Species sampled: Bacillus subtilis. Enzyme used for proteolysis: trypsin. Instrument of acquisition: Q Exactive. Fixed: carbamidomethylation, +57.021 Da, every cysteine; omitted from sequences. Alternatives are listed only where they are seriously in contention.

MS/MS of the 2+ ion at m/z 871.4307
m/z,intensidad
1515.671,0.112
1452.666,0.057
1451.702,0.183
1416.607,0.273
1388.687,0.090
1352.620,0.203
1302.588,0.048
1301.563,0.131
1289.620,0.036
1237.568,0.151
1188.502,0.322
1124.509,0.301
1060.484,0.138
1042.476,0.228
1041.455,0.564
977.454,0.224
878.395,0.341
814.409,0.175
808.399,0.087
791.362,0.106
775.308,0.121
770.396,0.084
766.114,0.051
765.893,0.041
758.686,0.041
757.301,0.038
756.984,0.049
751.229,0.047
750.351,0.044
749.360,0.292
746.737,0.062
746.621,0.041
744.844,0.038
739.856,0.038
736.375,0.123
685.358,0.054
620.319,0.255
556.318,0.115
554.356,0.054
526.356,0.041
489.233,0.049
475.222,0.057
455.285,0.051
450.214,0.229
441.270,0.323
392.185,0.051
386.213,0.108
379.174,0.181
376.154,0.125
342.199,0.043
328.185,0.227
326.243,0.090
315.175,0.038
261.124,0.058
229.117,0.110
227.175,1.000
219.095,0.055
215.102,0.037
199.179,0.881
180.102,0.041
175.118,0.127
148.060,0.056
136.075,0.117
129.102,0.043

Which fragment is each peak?
136.075 -> imm Y, 175.118 -> y1, 199.179 -> a2, 215.102 -> VD internal, 227.175 -> b2, 229.117 -> DL internal, 261.124 -> LM(+15.99) internal, 315.175 -> y3-CH4SO, 326.243 -> b3, 328.185 -> IVD internal, 376.154 -> DLM(+15.99) internal, 379.174 -> y3, 386.213 -> y4-CH4SO, 441.270 -> b4, 450.214 -> y4, 475.222 -> VDLM(+15.99) internal, 526.356 -> a5, 554.356 -> b5, 556.318 -> y6-CH4SO, 620.319 -> y6, 685.358 -> y7-CH4SO, 749.360 -> y7, 814.409 -> y8-CH4SO, 878.395 -> y8, 1041.455 -> y9, 1124.509 -> y10-CH4SO, 1188.502 -> y10, 1352.620 -> y12-CH4SO, 1416.607 -> y12, 1515.671 -> y13

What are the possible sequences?
LIVDLM(+15.99)YEEGLAGM(+15.99)R
Confidence in the match: 99%